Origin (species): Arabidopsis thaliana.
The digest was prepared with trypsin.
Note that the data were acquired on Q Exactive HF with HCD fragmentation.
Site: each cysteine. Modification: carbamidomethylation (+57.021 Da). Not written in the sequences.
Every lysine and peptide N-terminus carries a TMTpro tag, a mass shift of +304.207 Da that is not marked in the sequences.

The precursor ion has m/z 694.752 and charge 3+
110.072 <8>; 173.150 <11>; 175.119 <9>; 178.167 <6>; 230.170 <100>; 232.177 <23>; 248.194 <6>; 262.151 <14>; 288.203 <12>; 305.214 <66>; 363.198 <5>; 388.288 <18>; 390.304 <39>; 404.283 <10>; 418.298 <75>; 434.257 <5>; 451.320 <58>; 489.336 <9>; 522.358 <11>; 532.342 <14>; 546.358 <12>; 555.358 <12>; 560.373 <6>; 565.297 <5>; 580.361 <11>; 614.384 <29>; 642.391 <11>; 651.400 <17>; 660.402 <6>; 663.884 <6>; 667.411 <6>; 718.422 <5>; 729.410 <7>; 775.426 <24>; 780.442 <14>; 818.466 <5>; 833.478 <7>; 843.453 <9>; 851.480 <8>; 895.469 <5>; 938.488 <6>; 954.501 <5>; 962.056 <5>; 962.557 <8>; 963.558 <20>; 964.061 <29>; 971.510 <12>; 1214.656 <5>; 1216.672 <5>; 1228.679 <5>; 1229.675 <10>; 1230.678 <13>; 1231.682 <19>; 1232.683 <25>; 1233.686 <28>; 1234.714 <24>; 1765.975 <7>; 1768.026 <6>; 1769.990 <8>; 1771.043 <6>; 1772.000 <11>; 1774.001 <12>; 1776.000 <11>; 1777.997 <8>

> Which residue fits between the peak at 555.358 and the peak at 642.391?
Gap of 87.033 observed, consistent with residue mass 87.032 for serine (S).

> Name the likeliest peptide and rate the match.
LHSIKDEEAK
Certainty: 0.99
Not ruled out: none in contention

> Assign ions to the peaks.
y1 451.320 | y2 522.358 | y3 651.400 | y4 780.442 | y5 895.469 | b1 418.298 | b2 555.358 | b3 642.391 | a1 390.304 | immonium H 110.072 | tag ion 305.214

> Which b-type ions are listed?
b1, b2 and b3.